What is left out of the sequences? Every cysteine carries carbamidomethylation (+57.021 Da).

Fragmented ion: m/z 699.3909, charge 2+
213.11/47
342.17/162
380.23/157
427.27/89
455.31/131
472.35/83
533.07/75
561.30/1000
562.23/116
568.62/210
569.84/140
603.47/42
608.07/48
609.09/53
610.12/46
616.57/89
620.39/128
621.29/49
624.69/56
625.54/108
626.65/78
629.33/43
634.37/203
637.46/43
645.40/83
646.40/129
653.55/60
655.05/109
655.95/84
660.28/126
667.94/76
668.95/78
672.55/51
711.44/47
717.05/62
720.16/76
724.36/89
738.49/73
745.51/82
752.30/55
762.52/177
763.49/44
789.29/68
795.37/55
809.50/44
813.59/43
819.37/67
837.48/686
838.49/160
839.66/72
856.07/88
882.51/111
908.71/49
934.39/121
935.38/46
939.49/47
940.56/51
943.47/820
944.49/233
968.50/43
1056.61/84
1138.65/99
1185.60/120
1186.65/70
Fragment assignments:
ion	m/z
y5	561.30
y6	660.28
y9	943.47
y9 2+	472.35
y10	1056.61
y11	1185.60
b2	213.11
b3	342.17
b4	455.31
b7	738.49
b8	837.48
b9	934.39
b8-H2O	819.37
a4	427.27
a8	809.50
y5 13C	562.23
b8 13C	838.49
b9 13C	935.38
y9 13C	944.49
y11 13C	1186.65
Likeliest peptide: IVEIPGEVPPGKY [near certain]
Monoisotopic mass: 1396.7602 Da
Mass error: +5.0 ppm
Matched intensity: 54%
Backbone bonds with an ion: 6 of 12
Observed mass: 1396.767 Da
Specificity: one end was not made by the enzyme
Order taken from the database: I1-V2, P5-E7, P10-Y13

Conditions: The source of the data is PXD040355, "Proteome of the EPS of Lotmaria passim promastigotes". The protein sample was treated with trypsin for digestion. MS instrument: LTQ Orbitrap Velos | fragmentation: CID. Fragment masses are of low resolution, good to about 0.5 m/z.